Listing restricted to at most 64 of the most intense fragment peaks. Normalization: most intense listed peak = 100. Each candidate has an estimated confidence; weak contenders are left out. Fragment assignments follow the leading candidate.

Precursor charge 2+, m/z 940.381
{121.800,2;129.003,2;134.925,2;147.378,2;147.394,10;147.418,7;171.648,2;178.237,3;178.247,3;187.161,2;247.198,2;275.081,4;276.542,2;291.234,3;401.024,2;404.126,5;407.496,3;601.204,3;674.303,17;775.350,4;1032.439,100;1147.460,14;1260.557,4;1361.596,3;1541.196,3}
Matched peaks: 674.303 (y5), 775.350 (y6 +T), 1032.439 (y8 +PC[Carbamidomethyl]), 1147.460 (y9 +D), 1260.557 (y10 +L), 1361.596 (y11 +T), 275.081 (b2 +NC[Carbamidomethyl]), 404.126 (b3 +E), 601.204 (b5-H2O)
Assignment: NC[Carbamidomethyl]ENTLDPC[Carbamidomethyl]TPNQC[Carbamidomethyl]R picked at isotope +1
Match confidence: highly likely
Modified residues: carbamidomethylation on C2, carbamidomethylation on C9 and carbamidomethylation on C14
Chemical formula: C71H115N25O29S3
Monoisotopic mass: 1877.7455 Da
Residues whose order the peaks leave open: N1-C2, P8-C9, P11-R15

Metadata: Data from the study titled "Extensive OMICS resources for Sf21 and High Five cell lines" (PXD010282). Organisms in this study: Spodoptera frugiperda and Trichoplusia ni. Experimental condition: strain: High Five; material: cells; extract: tryptic peptides, high pH reversed-phase prefractionated; method: MaxQuant Andromeda peak list, HCD FTMS. Enzyme used for proteolysis: trypsin. Charge deconvolution was applied to those fragments whose charge was readable.